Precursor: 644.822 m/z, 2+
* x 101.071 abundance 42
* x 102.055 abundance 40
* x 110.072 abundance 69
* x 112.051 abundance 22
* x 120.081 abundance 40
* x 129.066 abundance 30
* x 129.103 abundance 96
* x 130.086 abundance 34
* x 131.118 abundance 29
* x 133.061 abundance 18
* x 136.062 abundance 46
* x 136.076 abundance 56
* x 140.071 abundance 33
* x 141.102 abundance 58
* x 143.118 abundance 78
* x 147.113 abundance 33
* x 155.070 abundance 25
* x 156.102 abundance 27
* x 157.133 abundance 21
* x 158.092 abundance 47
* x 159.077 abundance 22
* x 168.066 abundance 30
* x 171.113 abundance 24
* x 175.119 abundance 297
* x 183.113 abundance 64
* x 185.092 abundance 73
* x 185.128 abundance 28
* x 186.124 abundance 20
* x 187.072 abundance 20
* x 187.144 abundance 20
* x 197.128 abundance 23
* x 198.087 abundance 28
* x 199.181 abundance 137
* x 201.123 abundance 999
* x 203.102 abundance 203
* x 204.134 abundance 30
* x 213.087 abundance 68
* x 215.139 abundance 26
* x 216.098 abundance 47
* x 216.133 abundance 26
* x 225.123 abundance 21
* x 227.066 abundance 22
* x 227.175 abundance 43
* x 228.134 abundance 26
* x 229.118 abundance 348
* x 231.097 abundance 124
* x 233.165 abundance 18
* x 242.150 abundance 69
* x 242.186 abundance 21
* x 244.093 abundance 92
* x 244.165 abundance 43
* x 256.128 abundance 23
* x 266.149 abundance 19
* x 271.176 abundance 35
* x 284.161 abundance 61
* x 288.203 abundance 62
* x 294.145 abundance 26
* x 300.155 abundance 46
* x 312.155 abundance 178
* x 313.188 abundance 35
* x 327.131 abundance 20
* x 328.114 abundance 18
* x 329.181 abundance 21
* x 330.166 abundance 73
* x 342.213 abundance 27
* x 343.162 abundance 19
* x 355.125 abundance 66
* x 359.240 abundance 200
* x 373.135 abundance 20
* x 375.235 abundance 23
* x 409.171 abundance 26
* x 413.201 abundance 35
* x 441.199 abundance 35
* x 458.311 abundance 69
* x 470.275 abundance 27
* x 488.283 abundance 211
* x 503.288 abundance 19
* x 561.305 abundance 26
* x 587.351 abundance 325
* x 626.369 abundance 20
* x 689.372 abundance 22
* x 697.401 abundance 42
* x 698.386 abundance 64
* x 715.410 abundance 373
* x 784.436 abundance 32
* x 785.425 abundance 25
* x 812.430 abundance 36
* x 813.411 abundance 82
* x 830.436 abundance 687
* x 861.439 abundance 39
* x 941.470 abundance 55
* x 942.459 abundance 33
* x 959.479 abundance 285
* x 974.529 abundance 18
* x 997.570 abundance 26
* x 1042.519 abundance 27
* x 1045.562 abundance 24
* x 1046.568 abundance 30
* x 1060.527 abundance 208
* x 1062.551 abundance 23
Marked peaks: 175.12 = y(1) +R; 288.20 = y(2) +I; 359.24 = y(3) +A; 488.28 = y(4) +E; 587.35 = y(5) +V; 715.41 = y(6) +Q; 830.44 = y(7) +D; 959.48 = y(8) +E; 1060.53 = y(9) +T; 229.12 = b(2) +DL; 330.17 = b(3) +T; 158.09 = y(1)-17; 271.18 = y(2)-17; 342.21 = y(3)-17; 470.28 = y(4)-18; 697.40 = y(6)-18; 698.39 = y(6)-17; 812.43 = y(7)-18; 813.41 = y(7)-17; 941.47 = y(8)-18; 942.46 = y(8)-17; 1042.52 = y(9)-18; 312.16 = b(3)-18; 441.20 = b(4)-18; 201.12 = a(2); 157.13 = AI-28 internal; 185.13 = AI internal; 187.14 = LT-28 internal; 197.13 = LT-18 internal; 203.10 = TE-28 internal; 213.09 = TE-18 internal; 215.14 = LT internal; 216.10 = DQ-28 internal; 228.13 = QV internal; 231.10 = TE internal; 244.09 = DQ internal; 300.16 = VEA internal; 343.16 = DQV internal; 355.13 = EDQ-18 internal; 373.14 = EDQ internal; 101.07 = Q immonium; 102.06 = E immonium
Best match: DLTEDQVEAIR - 0.99
Modified residues: none | Chemical formula: C53H89N15O22 | Monoisotopic mass: 1287.6307 Da | Backbone bonds with an ion: 9 of 10 | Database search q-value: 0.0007 | Source protein: Small ribosomal subunit protein uS13 (rpsM, A0AA91DAA1) | Position in protein: 47-57 | Measured neutral mass: 1287.629 Da

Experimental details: The sample was obtained from Methylomonas sp. The study asks why a single-point mutation (L219M) in alanyl-tRNA synthetase raises lactate tolerance in the methanotroph Methylomonas sp. DH-1. Whole-cell proteomes of strains carrying wild-type AlaRS or AlaRS L219M were compared under normal growth and lactate stress. Cell lysate proteins (100 µg) in TEAB reduced with DTT, alkylated with IAA, trypsin-digested, desalted on Oasis HLB; nanoLC on PepMap C18 50 cm, 130 min gradient; Q Exactive Plus positive mode, data-dependent top 12. Sample conditions: strain: DH-1; material: cells; medium: nitrate mineral salts medium with 20% methane. The proteins had been digested by trypsin. Tandem mass spectra were obtained on Q Exactive Plus by means of HCD fragmentation.